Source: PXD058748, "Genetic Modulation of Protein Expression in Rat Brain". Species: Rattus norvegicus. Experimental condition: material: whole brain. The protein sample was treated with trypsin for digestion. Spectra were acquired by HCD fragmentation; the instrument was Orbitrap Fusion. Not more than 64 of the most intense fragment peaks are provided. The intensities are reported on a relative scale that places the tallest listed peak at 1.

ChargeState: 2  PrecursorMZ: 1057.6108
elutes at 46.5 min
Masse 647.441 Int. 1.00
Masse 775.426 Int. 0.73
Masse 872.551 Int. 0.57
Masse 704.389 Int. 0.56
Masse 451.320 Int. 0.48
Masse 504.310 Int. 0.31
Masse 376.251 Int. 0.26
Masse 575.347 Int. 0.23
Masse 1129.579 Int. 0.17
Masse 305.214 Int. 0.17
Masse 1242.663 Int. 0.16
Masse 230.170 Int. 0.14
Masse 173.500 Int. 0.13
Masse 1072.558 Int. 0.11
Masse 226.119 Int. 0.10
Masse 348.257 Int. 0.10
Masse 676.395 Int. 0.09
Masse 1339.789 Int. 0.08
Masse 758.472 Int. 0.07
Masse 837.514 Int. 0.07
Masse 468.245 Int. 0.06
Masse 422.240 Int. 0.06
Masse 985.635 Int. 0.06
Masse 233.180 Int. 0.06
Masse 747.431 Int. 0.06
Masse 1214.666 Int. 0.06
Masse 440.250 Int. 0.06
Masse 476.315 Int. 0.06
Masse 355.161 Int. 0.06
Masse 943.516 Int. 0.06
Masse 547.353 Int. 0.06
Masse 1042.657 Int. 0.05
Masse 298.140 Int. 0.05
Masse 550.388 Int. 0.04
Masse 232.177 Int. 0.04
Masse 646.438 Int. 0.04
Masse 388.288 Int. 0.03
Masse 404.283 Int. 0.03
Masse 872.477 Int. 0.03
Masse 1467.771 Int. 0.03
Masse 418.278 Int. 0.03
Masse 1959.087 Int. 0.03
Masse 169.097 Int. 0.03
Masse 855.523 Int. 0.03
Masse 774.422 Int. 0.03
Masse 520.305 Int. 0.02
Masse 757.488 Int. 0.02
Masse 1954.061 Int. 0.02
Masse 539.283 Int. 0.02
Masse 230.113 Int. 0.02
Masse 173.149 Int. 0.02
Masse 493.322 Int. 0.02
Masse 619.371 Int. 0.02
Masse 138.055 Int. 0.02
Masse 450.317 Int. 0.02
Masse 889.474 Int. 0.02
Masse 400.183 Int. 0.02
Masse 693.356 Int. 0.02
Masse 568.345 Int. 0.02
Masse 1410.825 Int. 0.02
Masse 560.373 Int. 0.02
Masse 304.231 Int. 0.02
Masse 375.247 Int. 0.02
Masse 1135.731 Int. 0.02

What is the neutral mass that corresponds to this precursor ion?
The expression (m/z − 1.00728) × 2 evaluates to 2113.207 Da.

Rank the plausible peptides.
1. (tmtpro)-AQAEAPAEGLPQPVK(tmtpro) (99%)

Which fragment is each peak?
169.097 is int. AP | 226.119 is int. PQ | 298.140 is int. EAP | 305.214 is tag ion | 348.257 is a1 | 355.161 is int. PAEG | 376.251 is b1 | 400.183 is int. QAEA | 422.240 is int. PQPV | 451.320 is y1 | 468.245 is int. PAEGL | 476.315 is a2 | 504.310 is b2 | 547.353 is a3 | 550.388 is y2 | 575.347 is b3 | 647.441 is y3 | 676.395 is a4 | 704.389 is b4 | 747.431 is a5 | 757.488 is y4-H2O | 758.472 is y4-NH3 | 775.426 is b5 | 855.523 is y5-NH3 | 872.477 is b6 | 872.551 is y5 | 943.516 is b7 | 985.635 is y6 | 1042.657 is y7 | 1072.558 is b8 | 1129.579 is b9 | 1214.666 is a10 | 1242.663 is b10 | 1339.789 is y10 | 1410.825 is y11 | 1467.771 is b12

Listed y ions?
y1, y2, y3, y5, y6, y7, y10 and y11.